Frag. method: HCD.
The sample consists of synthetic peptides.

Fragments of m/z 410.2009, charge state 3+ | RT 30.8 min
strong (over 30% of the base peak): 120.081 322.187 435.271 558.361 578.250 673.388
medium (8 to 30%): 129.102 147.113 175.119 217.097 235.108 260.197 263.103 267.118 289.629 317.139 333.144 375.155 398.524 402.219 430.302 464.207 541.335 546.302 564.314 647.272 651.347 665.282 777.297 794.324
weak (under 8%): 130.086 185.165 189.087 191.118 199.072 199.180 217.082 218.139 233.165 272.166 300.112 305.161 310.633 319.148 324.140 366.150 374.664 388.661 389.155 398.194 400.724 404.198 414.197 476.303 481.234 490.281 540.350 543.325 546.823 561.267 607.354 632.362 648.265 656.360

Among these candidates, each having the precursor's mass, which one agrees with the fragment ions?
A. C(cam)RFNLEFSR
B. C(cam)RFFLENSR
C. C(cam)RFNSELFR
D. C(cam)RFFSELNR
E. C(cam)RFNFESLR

The answer is C. Ion types: b and y; matched: 6 for A, 3 for B, 13 for C, 3 for D and 6 for E.

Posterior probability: 0.99
Peaks accounted for: {"120.081": "imm(F)", "435.271": "y3", "322.187": "y2", "578.250": "b4", "564.314": "y4", "665.282": "b5", "175.119": "y1", "651.347": "y5", "794.324": "b6", "464.207": "b3", "647.272": "b5-H2O", "777.297": "b6-NH3", "546.302": "y4-H2O", "289.629": "b4²⁺", "333.144": "b5²⁺", "317.139": "b2", "389.155": "b6-NH3²⁺", "218.139": "y3²⁺", "305.161": "y2-NH3", "217.082": "SE internal", "300.112": "b2-NH3", "324.140": "b5-H2O²⁺", "404.198": "precursor-H2O³⁺", "388.661": "b6-H2O²⁺", "189.087": "SE-CO internal", "199.072": "SE-H2O internal"}